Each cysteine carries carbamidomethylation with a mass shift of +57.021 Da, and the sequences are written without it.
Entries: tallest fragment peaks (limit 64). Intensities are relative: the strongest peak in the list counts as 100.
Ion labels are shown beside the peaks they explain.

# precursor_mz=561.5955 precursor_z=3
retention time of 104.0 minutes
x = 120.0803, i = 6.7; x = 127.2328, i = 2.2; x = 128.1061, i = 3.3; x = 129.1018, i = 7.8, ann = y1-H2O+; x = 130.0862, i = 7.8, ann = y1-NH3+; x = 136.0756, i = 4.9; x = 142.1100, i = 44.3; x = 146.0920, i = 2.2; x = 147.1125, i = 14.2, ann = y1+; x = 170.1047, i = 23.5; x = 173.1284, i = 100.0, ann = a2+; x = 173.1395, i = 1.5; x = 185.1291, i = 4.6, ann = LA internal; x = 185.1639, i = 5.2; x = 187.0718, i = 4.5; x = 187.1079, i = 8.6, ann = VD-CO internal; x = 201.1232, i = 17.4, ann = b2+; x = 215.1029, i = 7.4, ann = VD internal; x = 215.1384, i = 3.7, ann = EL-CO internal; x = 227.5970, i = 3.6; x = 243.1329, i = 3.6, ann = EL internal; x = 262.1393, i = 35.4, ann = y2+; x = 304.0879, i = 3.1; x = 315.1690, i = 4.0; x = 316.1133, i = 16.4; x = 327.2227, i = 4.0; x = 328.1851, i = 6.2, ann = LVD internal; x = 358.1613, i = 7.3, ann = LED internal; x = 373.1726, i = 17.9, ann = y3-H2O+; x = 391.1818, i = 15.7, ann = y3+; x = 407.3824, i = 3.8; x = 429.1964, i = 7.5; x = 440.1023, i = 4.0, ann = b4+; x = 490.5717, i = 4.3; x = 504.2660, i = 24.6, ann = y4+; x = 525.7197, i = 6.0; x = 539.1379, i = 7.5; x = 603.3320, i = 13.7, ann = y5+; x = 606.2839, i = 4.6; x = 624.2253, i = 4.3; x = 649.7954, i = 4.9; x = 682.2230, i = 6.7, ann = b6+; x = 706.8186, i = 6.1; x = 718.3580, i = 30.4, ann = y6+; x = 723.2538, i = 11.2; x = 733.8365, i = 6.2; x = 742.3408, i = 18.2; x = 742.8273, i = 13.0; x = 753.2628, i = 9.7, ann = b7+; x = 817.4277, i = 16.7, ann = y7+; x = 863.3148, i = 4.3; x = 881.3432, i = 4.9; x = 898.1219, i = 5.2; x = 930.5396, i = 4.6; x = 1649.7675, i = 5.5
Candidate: SLADELALVDVLEDK + an iron(III) ion in place of three protons (+52.911 Da) (site open) (confidence 90%)
From protein: L-lactate dehydrogenase B chain (Ldhb, P16125)
Species: Mus musculus
Neutral mass: 1681.765 Da

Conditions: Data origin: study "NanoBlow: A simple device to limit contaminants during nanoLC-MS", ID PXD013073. The sample was sourced from Mus musculus. Recorded for this sample: material: brain tryptic digest; dose: 100 ng peptide injected. The digesting enzyme was trypsin. The instrument was Q Exactive, and the fragmentation method was HCD.